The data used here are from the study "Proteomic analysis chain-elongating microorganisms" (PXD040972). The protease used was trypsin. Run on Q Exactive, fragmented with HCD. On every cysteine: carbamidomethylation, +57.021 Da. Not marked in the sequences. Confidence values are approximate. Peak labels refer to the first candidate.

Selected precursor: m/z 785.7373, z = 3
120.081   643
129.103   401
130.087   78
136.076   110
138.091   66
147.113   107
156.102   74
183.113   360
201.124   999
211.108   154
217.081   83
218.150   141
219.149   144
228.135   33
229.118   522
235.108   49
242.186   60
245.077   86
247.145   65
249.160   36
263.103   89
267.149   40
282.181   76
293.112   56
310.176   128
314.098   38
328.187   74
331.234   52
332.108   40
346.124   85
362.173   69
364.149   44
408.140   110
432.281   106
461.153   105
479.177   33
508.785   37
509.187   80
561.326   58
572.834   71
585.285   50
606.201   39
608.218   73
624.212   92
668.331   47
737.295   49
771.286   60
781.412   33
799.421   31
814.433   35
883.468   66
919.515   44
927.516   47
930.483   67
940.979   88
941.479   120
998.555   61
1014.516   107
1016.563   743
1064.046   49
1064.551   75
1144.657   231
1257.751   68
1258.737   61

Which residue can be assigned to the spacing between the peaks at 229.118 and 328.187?
The two peaks differ by 99.069; this matches valine (V), residue mass 99.068.

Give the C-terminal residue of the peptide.
Lysine, symbol K.

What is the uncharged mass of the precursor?
It is 2354.190 Da, since (m/z − 1.00728) × 3 gives that value.

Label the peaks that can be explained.
y1 147.113, y2 218.150, y3 331.234, y4 432.281, y5 561.326, y9 919.515, y10 1016.563, y10++ 508.785, y11 1144.657, y11++ 572.834, y12 1257.751, y16++ 883.468, y17++ 940.979, y18++ 1014.516, y19++ 1064.046, b2 229.118, b3 328.187, y1-H2O 129.103, y1-NH3 130.087, y10-H2O 998.555, b2-H2O 211.108, b3-H2O 310.176, a2 201.124, DT internal 217.081, VF-CO internal 219.149, FD-CO internal 235.108, IK internal 242.186, DE internal 245.077, VF internal 247.145, FD internal 263.103, EY internal 293.112, DTD-H2O internal 314.098, DTD internal 332.108, TDE internal 346.124, VFD internal 362.173, FDT internal 364.149, DEY internal 408.140, DTDE internal 461.153, FDTD internal 479.177, TDEY internal 509.187, PGTTVE internal 585.285, Imm-F 120.081, Imm-Y 136.076, y17++ isotope 941.479, y19++ isotope 1064.551

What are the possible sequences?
{"EVVFDTDEYIKPGTTVETLAK": "high"}